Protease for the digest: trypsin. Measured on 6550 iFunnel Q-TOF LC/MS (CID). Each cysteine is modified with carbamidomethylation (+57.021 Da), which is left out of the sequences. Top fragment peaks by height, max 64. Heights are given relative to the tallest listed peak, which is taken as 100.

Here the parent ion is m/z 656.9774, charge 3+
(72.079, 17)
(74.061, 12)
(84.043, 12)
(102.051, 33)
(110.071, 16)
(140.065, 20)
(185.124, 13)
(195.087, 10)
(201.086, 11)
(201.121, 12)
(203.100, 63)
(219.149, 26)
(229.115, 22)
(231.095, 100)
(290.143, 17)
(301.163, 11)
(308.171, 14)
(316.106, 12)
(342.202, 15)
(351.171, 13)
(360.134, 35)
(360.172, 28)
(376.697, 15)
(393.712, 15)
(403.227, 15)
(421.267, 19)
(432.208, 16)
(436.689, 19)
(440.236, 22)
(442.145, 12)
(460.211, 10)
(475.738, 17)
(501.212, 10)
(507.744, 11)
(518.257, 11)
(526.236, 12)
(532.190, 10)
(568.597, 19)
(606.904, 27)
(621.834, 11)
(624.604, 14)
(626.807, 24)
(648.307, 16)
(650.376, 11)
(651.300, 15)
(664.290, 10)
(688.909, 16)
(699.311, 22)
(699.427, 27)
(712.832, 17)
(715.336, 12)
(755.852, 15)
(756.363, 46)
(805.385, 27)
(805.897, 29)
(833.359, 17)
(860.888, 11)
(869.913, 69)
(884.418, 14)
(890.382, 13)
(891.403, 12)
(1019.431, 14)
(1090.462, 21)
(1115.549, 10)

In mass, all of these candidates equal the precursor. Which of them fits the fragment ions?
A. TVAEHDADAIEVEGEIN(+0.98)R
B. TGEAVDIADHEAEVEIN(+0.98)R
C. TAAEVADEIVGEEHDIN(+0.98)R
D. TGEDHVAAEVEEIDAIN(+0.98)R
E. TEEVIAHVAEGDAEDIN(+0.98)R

Answer E: TEEVIAHVAEGDAEDIN(+0.98)R.

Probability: 98%
Fragment ions: [(72.079, "immonium V"), (74.061, "a1"), (84.043, "immonium E-H2O"), (110.071, "immonium H"), (201.086, "int(AE)"), (201.121, "int(EV-CO)"), (203.100, "a2"), (229.115, "int(EV)"), (231.095, "b2"), (290.143, "y2"), (308.171, "int(AHV)"), (342.202, "int(EVI)"), (360.134, "b3"), (403.227, "y3"), (436.689, "y8-H2O^2+"), (440.236, "b8^2+"), (501.212, "y9-H2O^2+"), (518.257, "y4"), (651.300, "parent-NH3^3+"), (699.311, "y13^2+"), (755.852, "y14^2+"), (805.385, "y15^2+"), (833.359, "y7"), (860.888, "y16-H2O^2+"), (869.913, "y16^2+"), (890.382, "y8"), (1019.431, "y9"), (1090.462, "y10")]